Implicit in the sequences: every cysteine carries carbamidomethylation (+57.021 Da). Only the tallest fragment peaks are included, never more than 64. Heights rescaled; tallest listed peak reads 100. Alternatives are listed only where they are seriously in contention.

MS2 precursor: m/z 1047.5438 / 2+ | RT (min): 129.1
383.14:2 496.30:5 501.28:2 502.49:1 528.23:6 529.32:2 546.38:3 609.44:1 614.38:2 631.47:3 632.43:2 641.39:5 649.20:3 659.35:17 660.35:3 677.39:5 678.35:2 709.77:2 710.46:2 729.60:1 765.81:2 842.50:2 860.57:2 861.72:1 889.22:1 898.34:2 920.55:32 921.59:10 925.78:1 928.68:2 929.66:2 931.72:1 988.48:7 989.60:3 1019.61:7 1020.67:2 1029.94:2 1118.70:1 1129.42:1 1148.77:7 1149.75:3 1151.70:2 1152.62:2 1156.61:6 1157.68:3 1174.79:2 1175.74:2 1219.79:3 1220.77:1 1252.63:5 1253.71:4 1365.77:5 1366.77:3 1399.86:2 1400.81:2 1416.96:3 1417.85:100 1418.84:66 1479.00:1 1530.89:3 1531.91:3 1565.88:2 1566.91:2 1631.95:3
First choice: EGLYTIPTAEVPLTNFYR(+10) (prob. 99%)
Modifications: a heavy SILAC label on R18 | Molecular formula: C91[13C]6H146N18[15N]4O29 | Precursor error: +1.0 ppm | Explained intensity: 73% | Bond coverage: 9 of 17 | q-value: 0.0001 | Protein: Serine--tRNA ligase (serS, A6QD48) | Residues: 224-241 | Taxon: Staphylococcus aureus
Annotated peaks:
383.14 2 ?
496.30 5 ?
501.28 2 ?
502.49 1 ?
528.23 6 ?
529.32 2 ?
546.38 3 b5-H2O
609.44 1 y4
614.38 2 ?
631.47 3 ?
632.43 2 ?
641.39 5 ?
649.20 3 ?
659.35 17 b6-H2O
660.35 3 ?
677.39 5 b6
678.35 2 b6+i
709.77 2 ?
710.46 2 y5
729.60 1 ?
765.81 2 ?
842.50 2 ?
860.57 2 ?
861.72 1 ?
889.22 1 ?
898.34 2 ?
920.55 32 y7
921.59 10 y7+i
925.78 1 ?
928.68 2 b9-H2O
929.66 2 ?
931.72 1 ?
988.48 7 ?
989.60 3 ?
1019.61 7 y8
1020.67 2 y8+i
1029.94 2 ?
1118.70 1 ?
1129.42 1 ?
1148.77 7 y9
1149.75 3 y9+i
1151.70 2 ?
1152.62 2 ?
1156.61 6 b11-H2O
1157.68 3 ?
1174.79 2 b11
1175.74 2 b11+i
1219.79 3 y10
1220.77 1 y10+i
1252.63 5 ?
1253.71 4 ?
1365.77 5 ?
1366.77 3 ?
1399.86 2 y12-H2O
1400.81 2 ?
1416.96 3 ?
1417.85 100 y12
1418.84 66 y12+i
1479.00 1 ?
1530.89 3 y13
1531.91 3 y13+i
1565.88 2 ?
1566.91 2 ?
1631.95 3 y14

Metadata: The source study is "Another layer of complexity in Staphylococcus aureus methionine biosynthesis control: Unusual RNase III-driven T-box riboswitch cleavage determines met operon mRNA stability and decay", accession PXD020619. Sample origin: Staphylococcus aureus subsp. aureus str. Newman. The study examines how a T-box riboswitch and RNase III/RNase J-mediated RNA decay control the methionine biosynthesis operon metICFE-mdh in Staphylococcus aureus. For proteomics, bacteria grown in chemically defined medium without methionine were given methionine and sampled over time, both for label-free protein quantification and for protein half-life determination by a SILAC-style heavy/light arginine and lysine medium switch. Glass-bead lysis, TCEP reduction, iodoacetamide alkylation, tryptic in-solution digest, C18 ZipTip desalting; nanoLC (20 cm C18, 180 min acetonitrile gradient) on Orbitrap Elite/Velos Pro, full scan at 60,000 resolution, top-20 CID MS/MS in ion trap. Proteins were cut into peptides with trypsin. Fragmentation | CID. Fragment m/z values are accurate only to about 0.5.